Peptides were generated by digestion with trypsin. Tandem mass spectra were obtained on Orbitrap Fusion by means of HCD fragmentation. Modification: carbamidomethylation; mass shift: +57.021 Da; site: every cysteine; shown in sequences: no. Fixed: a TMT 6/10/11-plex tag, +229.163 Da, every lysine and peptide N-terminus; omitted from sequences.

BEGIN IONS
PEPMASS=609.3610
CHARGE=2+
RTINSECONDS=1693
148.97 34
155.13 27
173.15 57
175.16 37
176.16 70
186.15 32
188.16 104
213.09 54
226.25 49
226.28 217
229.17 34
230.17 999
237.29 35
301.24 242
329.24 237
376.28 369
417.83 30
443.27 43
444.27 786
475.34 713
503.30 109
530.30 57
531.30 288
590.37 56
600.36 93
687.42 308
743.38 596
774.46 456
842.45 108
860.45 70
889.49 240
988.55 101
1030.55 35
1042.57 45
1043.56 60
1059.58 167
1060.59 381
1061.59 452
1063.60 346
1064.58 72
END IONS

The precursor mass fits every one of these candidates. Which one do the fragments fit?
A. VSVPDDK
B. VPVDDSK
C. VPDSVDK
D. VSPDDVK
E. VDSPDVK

Pick E, VDSPDVK.

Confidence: almost certain, 99%
Fragment assignments: 213.09 int. PD | 230.17 intact tag | 301.24 a1 | 329.24 b1 | 376.28 y1 | 444.27 b2 | 475.34 y2 | 503.30 a3 | 531.30 b3 | 590.37 y3 | 600.36 precursor-H2O²⁺ | 687.42 y4 | 743.38 b5 | 774.46 y5 | 842.45 b6 | 889.49 y6